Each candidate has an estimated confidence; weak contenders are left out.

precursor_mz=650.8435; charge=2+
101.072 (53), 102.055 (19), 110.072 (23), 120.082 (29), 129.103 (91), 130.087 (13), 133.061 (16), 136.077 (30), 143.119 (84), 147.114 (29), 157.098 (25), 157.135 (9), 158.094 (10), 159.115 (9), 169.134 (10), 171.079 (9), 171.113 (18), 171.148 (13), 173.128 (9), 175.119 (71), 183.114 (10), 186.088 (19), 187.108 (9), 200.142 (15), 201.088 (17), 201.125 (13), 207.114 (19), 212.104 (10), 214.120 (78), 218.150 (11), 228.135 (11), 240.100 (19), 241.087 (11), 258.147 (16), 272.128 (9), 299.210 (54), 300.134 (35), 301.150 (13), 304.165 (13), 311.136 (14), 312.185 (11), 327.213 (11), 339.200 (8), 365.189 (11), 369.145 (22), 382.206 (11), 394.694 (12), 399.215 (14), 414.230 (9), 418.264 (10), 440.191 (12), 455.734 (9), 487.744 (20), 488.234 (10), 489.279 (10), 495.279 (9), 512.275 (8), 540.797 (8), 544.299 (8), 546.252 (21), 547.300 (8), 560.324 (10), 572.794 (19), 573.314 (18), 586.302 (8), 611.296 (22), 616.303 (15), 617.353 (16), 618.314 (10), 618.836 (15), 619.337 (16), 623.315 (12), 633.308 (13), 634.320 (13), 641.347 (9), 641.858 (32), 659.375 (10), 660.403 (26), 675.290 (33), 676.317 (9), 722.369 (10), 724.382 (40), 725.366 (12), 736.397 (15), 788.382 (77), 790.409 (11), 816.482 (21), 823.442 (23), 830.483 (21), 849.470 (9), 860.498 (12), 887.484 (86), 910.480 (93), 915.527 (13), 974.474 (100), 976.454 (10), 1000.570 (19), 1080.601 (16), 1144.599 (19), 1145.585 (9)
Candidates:
  GVGISVLEM[Oxidation]SHR (99%)
Molecular formula: C54H93N17O18S
Theoretical neutral mass: 1299.6605 Da
Precursor error: +9.2 ppm
Matched intensity: 40%
Bond coverage: 10 of 11
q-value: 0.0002
From protein: Phosphoserine aminotransferase (PSAT1, Q9Y617)
Residues: 34-45
Protein's organism: Homo sapiens
Precursor neutral mass: 1299.672 Da
Order not shown by the fragments: G1-V2
Marked peaks:
102.055 imm. E
110.072 imm. H
129.103 a2
157.098 b2
158.094 y1-17
175.119 y1
214.120 b3
258.147 internal GIS
312.185 y2
394.694 y6(2+)
399.215 y3
414.230 b5
487.744 y8(2+)
540.797 y10-64(2+)
546.252 y4
572.794 y10(2+)
611.296 y5-64
675.290 y5
724.382 y6-64
788.382 y6
823.442 y7-64
910.480 y8-64
974.474 y8
1144.599 y10

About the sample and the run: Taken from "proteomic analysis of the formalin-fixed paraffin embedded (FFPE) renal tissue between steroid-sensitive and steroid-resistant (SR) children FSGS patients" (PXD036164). The sample originates from Homo sapiens. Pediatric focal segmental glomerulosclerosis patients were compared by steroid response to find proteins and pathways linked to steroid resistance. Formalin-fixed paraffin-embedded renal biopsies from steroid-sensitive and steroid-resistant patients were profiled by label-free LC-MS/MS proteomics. Conditions of this sample: material: kidney biopsy, formalin-fixed paraffin-embedded; clinical group: focal segmental glomerulosclerosis (children). Cleavage enzyme: trypsin. Tandem mass spectra were obtained on Q Exactive HF by means of HCD fragmentation.